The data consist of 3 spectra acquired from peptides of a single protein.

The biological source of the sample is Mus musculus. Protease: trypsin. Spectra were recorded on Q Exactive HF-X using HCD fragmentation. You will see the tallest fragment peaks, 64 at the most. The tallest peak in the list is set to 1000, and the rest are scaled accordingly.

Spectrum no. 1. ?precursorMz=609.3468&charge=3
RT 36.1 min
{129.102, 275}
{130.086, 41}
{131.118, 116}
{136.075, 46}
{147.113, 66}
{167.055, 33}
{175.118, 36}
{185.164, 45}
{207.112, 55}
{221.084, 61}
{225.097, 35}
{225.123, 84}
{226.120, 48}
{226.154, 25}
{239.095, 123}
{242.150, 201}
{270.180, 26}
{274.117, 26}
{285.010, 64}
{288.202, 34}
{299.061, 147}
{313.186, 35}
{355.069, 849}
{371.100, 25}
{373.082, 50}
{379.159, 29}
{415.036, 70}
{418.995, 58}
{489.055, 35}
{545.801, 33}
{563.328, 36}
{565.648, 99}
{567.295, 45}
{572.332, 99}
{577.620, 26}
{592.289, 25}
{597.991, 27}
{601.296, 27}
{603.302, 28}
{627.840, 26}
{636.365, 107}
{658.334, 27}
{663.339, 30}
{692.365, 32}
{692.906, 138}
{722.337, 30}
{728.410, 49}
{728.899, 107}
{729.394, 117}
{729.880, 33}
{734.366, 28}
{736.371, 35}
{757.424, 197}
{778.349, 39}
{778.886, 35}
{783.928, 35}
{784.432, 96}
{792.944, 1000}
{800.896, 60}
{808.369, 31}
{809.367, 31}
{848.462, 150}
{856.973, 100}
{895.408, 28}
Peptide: LQAELQGAVRTNERLK
ID confidence: 99%
Assigned peaks:
147.11	y(1)
572.33	y(10)++
636.37	y(11)++
692.91	y(12)++
757.42	y(13)++
792.94	y(14)++
856.97	y(15)++
242.15	b(2)
313.19	b(3)
783.93	b(14)++
129.10	y(1)-H2O
130.09	y(1)-NH3
563.33	y(10)-H2O++
627.84	y(11)-NH3++
784.43	y(14)-NH3++
848.46	y(15)-NH3++
225.12	b(2)-NH3

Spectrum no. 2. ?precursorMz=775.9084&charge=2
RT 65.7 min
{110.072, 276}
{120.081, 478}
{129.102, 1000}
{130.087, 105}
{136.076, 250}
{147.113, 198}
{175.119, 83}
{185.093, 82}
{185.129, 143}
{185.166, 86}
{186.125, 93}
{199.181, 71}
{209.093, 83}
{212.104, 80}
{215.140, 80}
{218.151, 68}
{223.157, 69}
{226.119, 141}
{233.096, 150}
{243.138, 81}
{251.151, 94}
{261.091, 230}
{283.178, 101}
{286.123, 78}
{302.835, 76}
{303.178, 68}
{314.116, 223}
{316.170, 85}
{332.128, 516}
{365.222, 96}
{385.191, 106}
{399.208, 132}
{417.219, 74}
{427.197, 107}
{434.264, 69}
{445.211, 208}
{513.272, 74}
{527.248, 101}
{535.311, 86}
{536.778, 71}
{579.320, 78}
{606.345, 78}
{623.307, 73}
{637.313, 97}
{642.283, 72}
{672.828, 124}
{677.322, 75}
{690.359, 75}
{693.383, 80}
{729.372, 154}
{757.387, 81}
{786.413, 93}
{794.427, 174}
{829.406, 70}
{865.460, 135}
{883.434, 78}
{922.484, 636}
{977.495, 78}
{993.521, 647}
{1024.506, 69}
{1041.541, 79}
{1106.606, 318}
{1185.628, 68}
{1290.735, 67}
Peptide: EMALLAGATSATSSIK
ID confidence: 99%
Assigned peaks:
147.11	y(1)
434.26	y(4)
535.31	y(5)
606.35	y(6)
693.38	y(7)
794.43	y(8)
865.46	y(9)
922.48	y(10)
993.52	y(11)
1106.61	y(12)
1290.74	y(14)
261.09	b(2)
332.13	b(3)
445.21	b(4)
757.39	b(8)
129.10	y(1)-H2O
130.09	y(1)-NH3
314.12	b(3)-H2O
427.20	b(4)-H2O
233.10	a(2)
417.22	a(4)
185.13	int(AL)
316.17	int(MAL)

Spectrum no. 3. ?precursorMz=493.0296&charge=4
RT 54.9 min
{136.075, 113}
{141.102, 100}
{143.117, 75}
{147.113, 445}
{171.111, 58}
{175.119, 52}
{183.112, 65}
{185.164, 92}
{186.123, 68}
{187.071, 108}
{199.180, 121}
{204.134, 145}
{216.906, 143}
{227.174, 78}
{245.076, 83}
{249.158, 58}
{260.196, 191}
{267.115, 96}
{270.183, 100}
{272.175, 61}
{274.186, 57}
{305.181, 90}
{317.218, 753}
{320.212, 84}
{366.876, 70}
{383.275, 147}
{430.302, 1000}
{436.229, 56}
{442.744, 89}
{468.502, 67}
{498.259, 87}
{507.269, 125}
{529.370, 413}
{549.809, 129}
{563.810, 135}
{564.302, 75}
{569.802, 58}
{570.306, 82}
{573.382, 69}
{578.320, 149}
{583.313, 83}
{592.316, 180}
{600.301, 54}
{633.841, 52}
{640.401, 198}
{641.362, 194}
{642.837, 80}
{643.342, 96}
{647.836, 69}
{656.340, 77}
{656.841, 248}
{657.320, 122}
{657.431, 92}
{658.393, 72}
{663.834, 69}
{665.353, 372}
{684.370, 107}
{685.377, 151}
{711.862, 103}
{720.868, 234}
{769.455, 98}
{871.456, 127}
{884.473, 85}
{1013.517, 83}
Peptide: LLREEKDELGEQVLGLK
ID confidence: 99%
Assigned peaks:
147.11	y(1)
260.20	y(2)
317.22	y(3)
430.30	y(4)
529.37	y(5)
657.43	y(6)
227.17	b(2)
383.28	b(3)
641.36	b(5)
769.46	b(6)
884.47	b(7)
442.74	b(7)++
1013.52	b(8)
507.27	b(8)++
563.81	b(9)++
592.32	b(10)++
656.84	b(11)++
720.87	b(12)++
640.40	y(6)-NH3
498.26	b(8)-H2O++
583.31	b(10)-H2O++
647.84	b(11)-H2O++
711.86	b(12)-H2O++
199.18	a(2)
143.12	int(LG-CO)
171.11	int(LG)
187.07	int(GE)
245.08	int(DE)
270.18	int(VLG)

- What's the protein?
  E3 ubiquitin-protein ligase BRE1B (Rnf40, Q3U319).

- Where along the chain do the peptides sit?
  LQAELQGAVRTNERLK (356-371), EMALLAGATSATSSIK (563-578), LLREEKDELGEQVLGLK (802-818).

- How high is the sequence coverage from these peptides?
  They cover 5% of the protein, 49 of its 1001 residues.